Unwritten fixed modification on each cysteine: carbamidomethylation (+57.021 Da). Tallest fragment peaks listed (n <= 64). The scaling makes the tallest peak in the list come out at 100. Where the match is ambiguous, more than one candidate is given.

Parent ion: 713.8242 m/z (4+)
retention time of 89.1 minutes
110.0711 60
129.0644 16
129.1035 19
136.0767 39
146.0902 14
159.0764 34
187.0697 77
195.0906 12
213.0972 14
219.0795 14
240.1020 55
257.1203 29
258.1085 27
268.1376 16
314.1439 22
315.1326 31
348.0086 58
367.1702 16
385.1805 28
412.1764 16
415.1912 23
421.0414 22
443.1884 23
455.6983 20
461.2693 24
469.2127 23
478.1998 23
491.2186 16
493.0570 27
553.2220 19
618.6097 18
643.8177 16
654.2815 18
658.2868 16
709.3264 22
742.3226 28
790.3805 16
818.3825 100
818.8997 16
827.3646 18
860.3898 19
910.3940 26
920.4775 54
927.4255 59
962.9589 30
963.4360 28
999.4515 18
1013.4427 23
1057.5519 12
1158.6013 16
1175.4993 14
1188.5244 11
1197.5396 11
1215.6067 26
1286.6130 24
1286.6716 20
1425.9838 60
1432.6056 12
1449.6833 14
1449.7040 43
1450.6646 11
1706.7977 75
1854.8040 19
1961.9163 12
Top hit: DAAGQQQQTAM[Oxidation]AGEYAGTHGTEATGEKK [strong]
Elemental formula: C115H182N36O47S | Calculated monoisotopic mass: 2851.2679 Da | Precursor mass error: -0.1 ppm | Cleavages seen: 13 of 27 | Neutral mass: 2851.268 Da | Residues the ladder does not order: D1-A2, T9-A10, G13-E14, G17-H19, G20-T24, G25-K28
Fragment assignments:
* 818.3825 = y16++
* 187.0697 = b2+
* 1706.7977 = y17+
* 110.0711 = immonium H
* 927.4255 = y18++
* 240.1020 = b3-H2O+
* 920.4775 = y9+
* 1449.7040 = y14+
* 136.0767 = immonium Y
* 159.0764 = a2+
* 315.1326 = b4+
* 385.1805 = internal QQQ
* 258.1085 = b3+
* 1215.6067 = y12+
* 910.3940 = b9-H2O+
* 461.2693 = y4+
* 1286.6130 = y13+
* 443.1884 = b5+
* 1013.4427 = y20++
* 415.1912 = a5+
* 314.1439 = internal GQQ
* 709.3264 = parent-H2O++++
* 129.1035 = y1-H2O+
* 999.4515 = b10+
* 618.6097 = y18+++
* 827.3646 = b8+
* 129.0644 = internal AG
* 367.1702 = internal AGTH
* 643.8177 = y13++
* 219.0795 = internal AM[Oxidation]
* 1961.9163 = y20-CH4SO+

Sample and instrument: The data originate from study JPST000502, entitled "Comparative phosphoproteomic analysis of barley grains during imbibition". Conditions of this sample: organism: Hordeum vulgare; strain: Golden Promise; material: embryo; extract: phosphopeptide enrichment (HAMMOC, titania). Protease: trypsin. What were the spectra measured on? TripleTOF 5600.